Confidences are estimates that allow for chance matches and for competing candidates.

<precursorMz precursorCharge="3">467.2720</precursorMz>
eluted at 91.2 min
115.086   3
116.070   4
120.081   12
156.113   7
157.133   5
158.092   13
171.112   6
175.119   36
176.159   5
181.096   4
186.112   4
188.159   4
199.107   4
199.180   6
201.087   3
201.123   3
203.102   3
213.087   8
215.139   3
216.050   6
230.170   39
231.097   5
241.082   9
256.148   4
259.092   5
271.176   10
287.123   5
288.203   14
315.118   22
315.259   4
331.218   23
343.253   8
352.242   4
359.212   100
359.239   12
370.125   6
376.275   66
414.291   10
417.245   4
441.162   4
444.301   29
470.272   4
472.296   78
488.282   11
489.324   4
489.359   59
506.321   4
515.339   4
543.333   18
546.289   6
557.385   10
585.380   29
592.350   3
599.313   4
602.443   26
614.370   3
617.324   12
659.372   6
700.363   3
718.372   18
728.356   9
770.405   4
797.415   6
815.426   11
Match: [+229.1629]-ELIPTEEALR [99%]
Formula: C59[13C]4H107N14[15N]O20; Calculated monoisotopic mass: 1398.7921 Da; Matched intensity: 59%; Bonds covered: 9 of 9; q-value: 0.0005; Taxon: Homo sapiens; Measured neutral mass: 1398.794 Da; Order taken from the database: none
Peak labels:
| m/z | ion |
|---|---|
| 158.092 | y1-NH3 |
| 171.112 | internal PT-CO |
| 175.119 | y1 |
| 181.096 | internal PT-H2O |
| 199.107 | internal PT |
| 201.087 | internal EA |
| 203.102 | internal TE-CO |
| 213.087 | internal TE-H2O |
| 230.170 | tag ion |
| 231.097 | internal TE |
| 241.082 | internal EE-H2O |
| 259.092 | internal EE |
| 271.176 | y2-NH3 |
| 288.203 | y2 |
| 331.218 | a1 |
| 359.212 | b1 |
| 359.239 | y3 |
| 444.301 | a2 |
| 470.272 | y4-H2O |
| 472.296 | b2 |
| 488.282 | y4 |
| 557.385 | a3 |
| 585.380 | b3 |
| 599.313 | y5-H2O |
| 617.324 | y5 |
| 700.363 | y6-H2O |
| 718.372 | y6 |
| 797.415 | y7-H2O |
| 815.426 | y7 |
Probably mixed in: [+229.1629]-LAEAQIEELR (3+, m/z 467.60): b2 414.291, y3 417.245, b3 543.333, y4 546.289, b4 614.370, y5 659.372

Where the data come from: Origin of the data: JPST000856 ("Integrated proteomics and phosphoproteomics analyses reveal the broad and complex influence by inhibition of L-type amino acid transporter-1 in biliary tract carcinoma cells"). The biological material was derived from Homo sapiens. Experimental condition: strain: KKU-213; material: biliary tract cancer cells; extract: whole proteome. enzyme=trypsin. Measurements were performed with Q Exactive as the instrument.